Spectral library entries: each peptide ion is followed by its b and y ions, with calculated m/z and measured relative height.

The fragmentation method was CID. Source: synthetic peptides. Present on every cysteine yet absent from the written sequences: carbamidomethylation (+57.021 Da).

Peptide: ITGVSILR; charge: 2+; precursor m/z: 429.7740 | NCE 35
175.12 30 y1
215.14 360 b2
272.16 20 b3
288.20 40 y2
371.23 150 b4
373.23 40 y7(2+)
401.29 150 y3
458.26 20 b5
488.32 370 y4
571.34 10 b6
587.39 40 y5
644.41 999 y6
684.43 10 b7
745.46 160 y7

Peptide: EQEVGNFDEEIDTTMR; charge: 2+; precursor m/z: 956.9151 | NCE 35
306.16 38 y2
387.15 64 b3
407.21 179 y3
486.22 90 b4
497.73 13 y8(2+)
508.25 269 y4
543.24 51 b5
555.24 26 y9(2+)
623.28 973 y5
657.28 51 b6
714.31 38 y12(2+)
736.37 435 y6
763.84 410 y13(2+)
804.35 77 b7
828.36 359 y14(2+)
865.41 410 y7
892.39 525 y15(2+)
919.38 128 b8
994.45 256 y8
1048.42 64 b9
1109.48 781 y9
1177.46 90 b10
1256.55 487 y10
1290.55 179 b11
1370.59 230 y11
1405.58 64 b12
1427.61 999 y12
1506.62 38 b13
1526.68 192 y13
1655.72 102 y14
1738.71 64 b15

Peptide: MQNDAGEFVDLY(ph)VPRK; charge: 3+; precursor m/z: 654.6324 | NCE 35
260.11 60 b2
371.69 10 y5(2+)
374.15 20 b3
400.27 50 y3
428.23 40 y6(2+)
485.74 30 y7(2+)
489.18 30 b4
499.34 50 y4
535.28 20 y8(2+)
560.21 30 b5
608.81 40 y9(2+)
617.23 20 b6
673.33 10 y10(2+)
701.84 120 y11(2+)
737.36 130 y12(2+)
742.36 90 y5
746.28 30 b7
794.87 130 y13(2+)
851.90 999 y14(2+)
855.45 30 y6
893.35 30 b8
908.39 140 b15(2+)
915.92 30 y15(2+)
970.48 60 y7
992.41 10 b9
1107.44 30 b10

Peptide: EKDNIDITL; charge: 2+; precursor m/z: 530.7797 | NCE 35
233.15 999 y2
258.14 10 b2
346.23 110 y3
373.17 40 b3
414.71 30 b7(2+)
461.26 529 y4
465.23 490 b8(2+)
487.21 40 b4
574.34 50 y5
600.30 480 b5
688.39 10 y6
715.33 140 b6
803.41 60 y7
828.41 779 b7
929.46 410 b8

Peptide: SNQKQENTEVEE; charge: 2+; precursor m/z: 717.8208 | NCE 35
277.10 140 y2
330.14 40 b3
376.17 150 y3
458.24 30 b4
465.72 30 b8(2+)
505.21 100 y4
530.24 150 b9(2+)
579.77 250 b10(2+)
586.29 150 b5
606.26 160 y5
617.28 70 y10(2+)
644.29 999 b11(2+)
674.30 10 y11(2+)
829.38 180 b7
849.35 40 y7
930.43 170 b8
977.41 100 y8
1059.47 290 b9
1105.50 70 y9
1158.54 759 b10
1233.56 10 y10
1287.58 10 b11

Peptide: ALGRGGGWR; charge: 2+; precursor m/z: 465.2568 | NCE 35
175.12 409 y1
185.13 197 b2
242.15 15 b3
256.65 15 b6(2+)
285.16 61 b7(2+)
344.69 91 y6(2+)
361.20 45 y2
373.20 166 y7(2+)
378.20 61 b8(2+)
398.25 333 b4
418.22 61 y3
429.74 197 y8(2+)
475.24 121 y4
512.29 61 b6
532.26 999 y5
569.32 182 b7
688.36 30 y6
745.39 30 y7
755.39 833 b8

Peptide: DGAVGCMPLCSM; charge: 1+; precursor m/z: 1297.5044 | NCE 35
397.12 30 y3
560.21 10 b6
607.26 999 y5
691.25 130 b7
738.30 230 y6
788.31 30 b8
898.33 60 y7
901.39 200 b9
955.35 390 y8
1054.42 270 y9
1061.42 380 b10
1125.46 70 y10
1148.45 340 b11
1182.48 60 y11

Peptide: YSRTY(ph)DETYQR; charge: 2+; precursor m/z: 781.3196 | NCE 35
303.18 60 y2
407.20 90 b3
466.24 110 y3
508.25 10 b4
567.29 350 y4
630.23 20 b9(2+)
656.27 390 y9(2+)
694.26 10 b10(2+)
696.33 999 y5
699.79 150 y10(2+)
751.28 50 b5
811.36 60 y6
866.31 859 b6
995.35 190 b7
1054.39 60 y7
1096.40 70 b8
1155.44 210 y8
1259.46 70 b9
1387.52 140 b10

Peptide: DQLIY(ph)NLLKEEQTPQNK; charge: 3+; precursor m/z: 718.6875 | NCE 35
243.64 20 y4(2+)
244.09 300 b2
261.16 30 y2
294.16 20 y5(2+)
357.18 250 b3
358.19 80 y6(2+)
389.21 20 y3
470.26 140 b4
486.27 490 y4
487.23 80 y8(2+)
551.28 340 y9(2+)
587.31 270 y5
591.30 50 b9(2+)
607.82 90 y10(2+)
655.82 240 b10(2+)
664.36 40 y11(2+)
784.37 110 b12(2+)
827.33 60 b6
834.90 500 b13(2+)
842.90 959 y13(2+)
844.42 180 y7
883.42 30 b14(2+)
899.44 719 y14(2+)
940.42 90 b7
947.45 410 b15(2+)
955.98 999 y15(2+)
973.46 100 y8
1004.47 60 b16(2+)
1053.50 230 b8
1101.55 20 y9
1181.60 50 b9
1310.64 30 b10
1439.68 20 b11
1668.79 10 b13

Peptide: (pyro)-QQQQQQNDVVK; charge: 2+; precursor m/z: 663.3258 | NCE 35
240.10 150 b2
246.18 240 y2
345.25 150 y3
368.16 460 b3
460.28 360 y4
479.75 190 y8(2+)
496.22 639 b4
543.78 589 y9(2+)
574.32 739 y5
607.81 110 y10(2+)
624.27 609 b5
702.38 779 y6
752.33 470 b6
830.44 999 y7
866.38 240 b7
958.50 390 y8
981.40 150 b8
1080.47 480 b9
1179.54 829 b10

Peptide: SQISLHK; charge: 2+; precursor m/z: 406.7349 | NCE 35
147.11 80 y1
216.10 579 b2
284.17 40 y2
329.18 120 b3
363.22 40 y6(2+)
397.26 250 y3
484.29 430 y4
597.37 999 y5
666.36 130 b6

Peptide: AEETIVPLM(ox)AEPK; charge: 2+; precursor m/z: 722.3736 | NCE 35
244.17 40 y2
330.13 60 b3
352.69 10 y6(2+)
373.21 20 y3
431.18 60 b4
444.25 40 y4
450.75 20 y8(2+)
544.26 350 b5
591.28 80 y5
622.33 70 y11(2+)
643.33 370 b6
686.86 90 y12(2+)
704.36 380 y6
801.42 869 y7
853.47 20 b8
900.49 999 y8
1000.50 20 b9
1013.57 100 y9
1071.54 20 b10
1114.62 70 y10
1200.58 70 b11
1243.66 20 y11
1297.63 20 b12

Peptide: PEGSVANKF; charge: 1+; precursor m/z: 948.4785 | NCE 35
284.12 50 b3
408.22 30 y3
470.22 40 b5
479.26 60 y4
541.26 200 b6
578.33 40 y5
655.30 230 b7
665.36 10 y6
722.38 340 y7
783.40 999 b8
851.43 20 y8

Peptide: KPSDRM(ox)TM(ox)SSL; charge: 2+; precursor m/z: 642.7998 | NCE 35
226.15 43 b2
428.21 87 b4
490.22 43 b8(2+)
554.25 87 y5
577.25 130 b10(2+)
578.75 999 y10(2+)
857.39 87 y7
1059.44 87 y9
1156.50 87 y10